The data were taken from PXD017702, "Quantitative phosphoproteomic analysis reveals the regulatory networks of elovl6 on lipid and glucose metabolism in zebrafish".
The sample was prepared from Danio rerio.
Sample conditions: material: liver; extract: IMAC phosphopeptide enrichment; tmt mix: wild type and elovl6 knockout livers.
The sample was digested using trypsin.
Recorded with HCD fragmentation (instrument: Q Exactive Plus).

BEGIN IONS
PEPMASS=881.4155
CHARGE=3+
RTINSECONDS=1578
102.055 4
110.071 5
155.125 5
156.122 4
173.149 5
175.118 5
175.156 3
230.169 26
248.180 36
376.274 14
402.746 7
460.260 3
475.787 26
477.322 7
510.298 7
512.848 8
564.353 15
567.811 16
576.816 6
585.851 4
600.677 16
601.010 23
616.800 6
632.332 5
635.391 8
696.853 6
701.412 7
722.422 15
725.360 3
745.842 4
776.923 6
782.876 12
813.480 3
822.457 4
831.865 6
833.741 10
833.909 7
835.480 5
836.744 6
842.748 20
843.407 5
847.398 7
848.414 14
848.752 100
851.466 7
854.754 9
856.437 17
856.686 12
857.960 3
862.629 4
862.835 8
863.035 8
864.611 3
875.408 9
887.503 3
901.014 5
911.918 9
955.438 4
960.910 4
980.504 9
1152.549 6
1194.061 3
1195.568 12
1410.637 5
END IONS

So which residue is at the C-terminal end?
Lysine [K].

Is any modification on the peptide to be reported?
Affirmative: a TMT 6/10/11-plex tag on the N-terminus, a TMT 6/10/11-plex tag on K2, phosphorylation on S5 and a TMT 6/10/11-plex tag on K17.

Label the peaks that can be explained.
376.27	y1
477.32	y2
564.35	y3
635.39	y4
722.42	y5
851.47	y6
980.50	y7
1152.55	y9
1410.64	y11
475.79	b4 2+
616.80	b6 2+
745.84	b8 2+
831.87	b10 2+
960.91	b12 2+
510.30	b5-H3PO4 2+
567.81	b6-H3PO4 2+
632.33	b7-H3PO4 2+
696.85	b8-H3PO4 2+
725.36	b9-H3PO4 2+
782.88	b10-H3PO4 2+
847.40	b11-H3PO4 2+
911.92	b12-H3PO4 2+
955.44	b13-H3PO4 2+
848.75	p-H3PO4 3+
875.41	p-H2O 3+
102.06	imm E
230.17	cleaved tag

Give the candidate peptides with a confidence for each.
[+229.1629]-TK[+229.1629]FDS[+79.9663]DEEGDEESASTK[+229.1629] (0.98)